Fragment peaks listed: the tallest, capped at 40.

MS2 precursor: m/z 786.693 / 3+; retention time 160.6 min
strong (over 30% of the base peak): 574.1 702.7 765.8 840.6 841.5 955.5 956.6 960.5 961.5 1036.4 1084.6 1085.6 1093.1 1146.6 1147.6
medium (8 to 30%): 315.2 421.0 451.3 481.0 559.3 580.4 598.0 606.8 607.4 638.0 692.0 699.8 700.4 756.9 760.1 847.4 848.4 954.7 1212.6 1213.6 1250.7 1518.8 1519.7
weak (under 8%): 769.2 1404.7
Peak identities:
451.3: y3
580.4: y4
840.6: y6
421.0: y6(2+)
955.5: y7
1084.6: y8
1212.6: y9
606.8: y9(2+)
699.8: y10(2+)
847.4: b5
960.5: b6
481.0: b6(2+)
1146.6: b7
574.1: b7(2+)
638.0: b8(2+)
702.7: b9(2+)
1518.8: b10
760.1: b10(2+)
954.7: b13(2+)
1036.4: b14(2+)
598.0: y9-H2O(2+)
848.4: b5 13C
956.6: y7 13C
961.5: b6 13C
Matches:
* (+229.16)-DEDEELWQEDPYEYIR, probability 99%
Molecular formula: C102[13C]4H149N22[15N]O38; Calculated mass: 2357.0538 Da; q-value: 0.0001; Measured neutral mass: 2357.057 Da

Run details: The analysed material came from Homo sapiens. Enzyme: trypsin. Spectra were acquired by CID fragmentation; the instrument was Orbitrap Fusion Lumos. The fragment scans are low resolution (about ±0.5 m/z).